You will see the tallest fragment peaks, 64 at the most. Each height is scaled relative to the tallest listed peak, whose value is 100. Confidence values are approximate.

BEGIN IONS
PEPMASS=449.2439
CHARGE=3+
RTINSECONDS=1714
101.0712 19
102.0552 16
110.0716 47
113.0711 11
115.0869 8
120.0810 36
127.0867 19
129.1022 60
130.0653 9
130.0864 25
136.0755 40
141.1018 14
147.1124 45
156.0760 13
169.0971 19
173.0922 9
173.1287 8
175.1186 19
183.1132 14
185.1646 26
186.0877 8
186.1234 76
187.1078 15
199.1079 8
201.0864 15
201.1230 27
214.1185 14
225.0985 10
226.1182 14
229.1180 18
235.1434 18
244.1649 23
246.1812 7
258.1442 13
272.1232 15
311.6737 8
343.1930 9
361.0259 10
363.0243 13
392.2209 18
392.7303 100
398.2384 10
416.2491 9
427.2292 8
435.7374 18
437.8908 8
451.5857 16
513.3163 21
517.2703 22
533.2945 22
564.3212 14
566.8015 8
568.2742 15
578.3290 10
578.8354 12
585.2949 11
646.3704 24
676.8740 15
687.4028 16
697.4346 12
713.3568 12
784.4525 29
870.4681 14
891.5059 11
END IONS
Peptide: NVVYSHLGTVEK
ID confidence: almost certain, 99%
Molecular formula: C60H96N16O19
Calculated mass: 1344.7038 Da
Bonds covered: 7 of 11
Protein: Peptidase, M28 family protein (TGGT1_225850, S7W5H3)
Neutral mass: 1344.710 Da
Order not fixed by the main ion series: N1-V2, G8-E11
Peaks accounted for: a2 at 186.1234, y1-H2O at 129.1022, imm(H) at 110.0716, y1 at 147.1124, imm(Y) at 136.0755, y1-NH3 at 130.0864, y6 at 646.3704, y5 at 533.2945, y9 2+ at 517.2703, y7 2+ at 392.2209, y8 2+ at 435.7374, imm(E) at 102.0552, b2 at 214.1185, y8 at 870.4681, y2-H2O at 258.1442, y10 2+ at 566.8015, y8-NH3 2+ at 427.2292

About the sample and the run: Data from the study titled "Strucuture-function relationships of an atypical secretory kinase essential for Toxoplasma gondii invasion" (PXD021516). Species sampled: Toxoplasma gondii GT1. The protease used was trypsin. The measurements were made on Q Exactive Plus.